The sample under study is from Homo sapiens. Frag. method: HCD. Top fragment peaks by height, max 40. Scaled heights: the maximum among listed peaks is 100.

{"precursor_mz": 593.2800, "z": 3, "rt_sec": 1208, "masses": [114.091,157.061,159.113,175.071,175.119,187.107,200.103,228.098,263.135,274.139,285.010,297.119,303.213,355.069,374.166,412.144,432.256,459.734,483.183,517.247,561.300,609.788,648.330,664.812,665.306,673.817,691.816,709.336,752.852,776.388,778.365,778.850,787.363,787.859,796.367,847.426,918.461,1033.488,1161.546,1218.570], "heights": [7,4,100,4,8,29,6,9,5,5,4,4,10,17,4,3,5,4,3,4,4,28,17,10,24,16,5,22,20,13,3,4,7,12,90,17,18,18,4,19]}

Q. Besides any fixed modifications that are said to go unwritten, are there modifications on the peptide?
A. Modifications to report: none.

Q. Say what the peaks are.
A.
m/z 175.119: y1 +R
m/z 303.213: y2 +K
m/z 432.256: y3 +E
m/z 561.300: y4 +E
m/z 648.330: y5 +S
m/z 776.388: y6 +Q
m/z 847.426: y7 +A
m/z 918.461: y8 +A
m/z 459.734: y8²⁺
m/z 1033.488: y9 +D
m/z 517.247: y9²⁺
m/z 1161.546: y10 +Q
m/z 1218.570: y11 +G
m/z 609.788: y11²⁺
m/z 673.817: y12²⁺ +Q
m/z 709.336: y13²⁺ +A
m/z 752.852: y14²⁺ +S
m/z 796.367: y15²⁺ +S
m/z 187.107: b2 +SV
m/z 274.139: b3 +S
m/z 664.812: y12-H2O²⁺
m/z 665.306: y12-NH3²⁺
m/z 787.363: y15-H2O²⁺
m/z 787.859: y15-NH3²⁺
m/z 159.113: a2
m/z 157.061: SS-H2O internal
m/z 175.071: SS internal
m/z 200.103: AQ internal
m/z 374.166: SSAQ internal

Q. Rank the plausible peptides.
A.
* SVSSAQGQDAAQSEEKR	99%

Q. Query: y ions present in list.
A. y1, y2, y3, y4, y5, y6, y7, y8, y9, y10, y11, y12, y13, y14 and y15.